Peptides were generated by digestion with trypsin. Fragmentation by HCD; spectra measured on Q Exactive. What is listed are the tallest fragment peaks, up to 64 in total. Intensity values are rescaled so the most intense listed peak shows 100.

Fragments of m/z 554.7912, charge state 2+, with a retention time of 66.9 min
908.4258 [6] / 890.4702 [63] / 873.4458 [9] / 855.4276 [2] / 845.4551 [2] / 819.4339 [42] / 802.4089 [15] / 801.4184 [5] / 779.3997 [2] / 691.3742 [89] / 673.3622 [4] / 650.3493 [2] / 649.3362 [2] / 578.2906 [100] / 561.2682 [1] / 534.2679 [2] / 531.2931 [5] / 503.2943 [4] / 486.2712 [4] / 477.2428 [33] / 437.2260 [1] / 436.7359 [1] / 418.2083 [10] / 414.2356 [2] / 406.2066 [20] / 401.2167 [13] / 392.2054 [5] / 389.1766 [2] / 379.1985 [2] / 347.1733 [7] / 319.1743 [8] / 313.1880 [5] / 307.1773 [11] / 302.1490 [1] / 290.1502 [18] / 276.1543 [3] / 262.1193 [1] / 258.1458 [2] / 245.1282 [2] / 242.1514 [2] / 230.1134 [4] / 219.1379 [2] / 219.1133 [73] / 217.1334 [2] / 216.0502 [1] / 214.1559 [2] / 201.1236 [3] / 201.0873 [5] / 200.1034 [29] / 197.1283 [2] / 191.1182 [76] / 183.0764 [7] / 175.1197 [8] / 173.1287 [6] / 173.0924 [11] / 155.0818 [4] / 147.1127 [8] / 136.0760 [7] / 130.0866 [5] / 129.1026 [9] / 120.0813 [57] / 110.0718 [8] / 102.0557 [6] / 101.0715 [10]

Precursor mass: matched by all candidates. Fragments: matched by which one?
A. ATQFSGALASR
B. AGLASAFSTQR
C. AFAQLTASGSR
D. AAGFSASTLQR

Answer: C
How many b and y ions does each candidate match? 2 for A, 3 for B, 12 for C and 3 for D.

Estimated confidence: 99%
Assigned peaks: 175.1197 is y1; 319.1743 is y3; 406.2066 is y4; 477.2428 is y5; 578.2906 is y6; 691.3742 is y7; 819.4339 is y8; 890.4702 is y9; 219.1133 is b2; 290.1502 is b3; 418.2083 is b4; 531.2931 is b5; 245.1282 is y2-NH3; 302.1490 is y3-NH3; 389.1766 is y4-NH3; 561.2682 is y6-NH3; 673.3622 is y7-H2O; 801.4184 is y8-H2O; 802.4089 is y8-NH3; 401.2167 is y8-H2O 2+; 873.4458 is y9-NH3; 436.7359 is y9-H2O 2+; 437.2260 is y9-NH3 2+; 191.1182 is a2; 155.0818 is TA-H2O internal; 173.0924 is TA internal; 200.1034 is AQ internal; 214.1559 is QL-CO internal; 242.1514 is QL internal; 313.1880 is AQL internal; 347.1733 is FAQ internal; 414.2356 is AQLT internal; 101.0715 is Q immonium; 120.0813 is F immonium